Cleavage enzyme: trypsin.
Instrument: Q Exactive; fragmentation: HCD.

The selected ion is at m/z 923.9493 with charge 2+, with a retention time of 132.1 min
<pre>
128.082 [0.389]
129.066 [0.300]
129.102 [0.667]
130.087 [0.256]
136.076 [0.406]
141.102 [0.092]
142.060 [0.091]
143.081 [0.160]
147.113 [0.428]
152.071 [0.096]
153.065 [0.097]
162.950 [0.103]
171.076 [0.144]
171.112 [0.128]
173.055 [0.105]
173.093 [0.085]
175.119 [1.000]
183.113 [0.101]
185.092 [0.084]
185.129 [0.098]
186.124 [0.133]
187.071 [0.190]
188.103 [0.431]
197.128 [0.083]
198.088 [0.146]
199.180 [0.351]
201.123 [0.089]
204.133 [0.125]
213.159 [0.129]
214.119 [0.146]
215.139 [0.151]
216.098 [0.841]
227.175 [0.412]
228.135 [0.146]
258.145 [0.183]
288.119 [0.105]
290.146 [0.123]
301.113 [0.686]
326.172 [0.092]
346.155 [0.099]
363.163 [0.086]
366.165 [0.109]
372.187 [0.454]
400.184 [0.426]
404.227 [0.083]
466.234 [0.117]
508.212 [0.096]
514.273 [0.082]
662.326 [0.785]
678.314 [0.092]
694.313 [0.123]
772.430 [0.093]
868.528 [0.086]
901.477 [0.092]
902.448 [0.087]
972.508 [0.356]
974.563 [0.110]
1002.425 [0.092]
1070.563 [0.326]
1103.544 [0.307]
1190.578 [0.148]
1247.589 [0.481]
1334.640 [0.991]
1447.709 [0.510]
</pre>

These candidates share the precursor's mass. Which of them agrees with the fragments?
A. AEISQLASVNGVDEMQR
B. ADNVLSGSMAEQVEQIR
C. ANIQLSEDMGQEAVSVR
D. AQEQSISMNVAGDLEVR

The answer is ADNVLSGSMAEQVEQIR, option B.

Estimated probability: 0.99
Peak identities: 175.119 [y1], 187.071 [b2], 258.145 [internal-LSG], 301.113 [b3], 372.187 [a4], 400.184 [b4], 772.430 [y6], 901.477 [y7], 972.508 [y8], 1103.544 [y9], 1190.578 [y10], 1247.589 [y11], 1334.640 [y12], 1447.709 [y13]